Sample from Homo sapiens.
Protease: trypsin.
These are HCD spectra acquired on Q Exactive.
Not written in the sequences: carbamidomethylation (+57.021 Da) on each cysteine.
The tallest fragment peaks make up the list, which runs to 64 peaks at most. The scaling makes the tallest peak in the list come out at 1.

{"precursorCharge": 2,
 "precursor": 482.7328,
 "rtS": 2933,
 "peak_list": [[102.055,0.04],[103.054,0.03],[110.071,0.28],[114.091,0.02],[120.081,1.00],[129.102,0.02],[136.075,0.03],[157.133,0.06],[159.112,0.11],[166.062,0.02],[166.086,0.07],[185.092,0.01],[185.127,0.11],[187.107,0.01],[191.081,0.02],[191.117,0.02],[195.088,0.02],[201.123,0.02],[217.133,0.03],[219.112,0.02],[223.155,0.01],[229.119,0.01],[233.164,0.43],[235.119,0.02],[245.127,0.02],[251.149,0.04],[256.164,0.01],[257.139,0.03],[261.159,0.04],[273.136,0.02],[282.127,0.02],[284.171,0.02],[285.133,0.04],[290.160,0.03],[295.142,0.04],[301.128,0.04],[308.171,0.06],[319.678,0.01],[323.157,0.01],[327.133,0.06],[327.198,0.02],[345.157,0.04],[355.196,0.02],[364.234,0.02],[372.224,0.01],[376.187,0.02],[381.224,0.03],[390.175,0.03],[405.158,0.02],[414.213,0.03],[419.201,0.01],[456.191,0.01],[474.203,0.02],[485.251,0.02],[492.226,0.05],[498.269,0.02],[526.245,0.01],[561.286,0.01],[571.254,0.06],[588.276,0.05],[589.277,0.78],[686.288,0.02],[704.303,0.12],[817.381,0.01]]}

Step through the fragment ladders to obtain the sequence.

In neutral form, the 2+ precursor at m/z 482.7328 has a mass of 963.451 Da.

y series from the C-terminal end, starting value H2O + H+ (19.018):
y1 185.127: +166.109 = R(+10.01)
y2 345.157: +160.030 = C(+57.02)
y3 492.226: +147.069 = F
y4 589.277: +97.051 = P
y5 704.303: +115.026 = D
y6 817.381: +113.078 = L/I
MH+ exceeds the last y ion by 147.08, corresponding to F

b series, N-terminal residue first, counted from a proton (1.007):
b2 261.159: +260.152 = possibly F + L/I (order not shown)
b3 376.187: +115.028 = D

Result: FIDPFCR[Label:13C(6)15N(4)], 963.451 Da (calculated). The mass differences alone cannot distinguish L from I.

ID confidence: 0.99
Peaks accounted for:
120.081: imm(F)
185.127: y1
201.123: int(ID-CO)
217.133: int(PF-CO)
229.119: int(ID)
233.164: a2
245.127: int(PF)
261.159: b2
295.142: y4++
345.157: y2
376.187: b3
405.158: int(PFC)
492.226: y3
589.277: y4
686.288: y5-H2O
704.303: y5
817.381: y6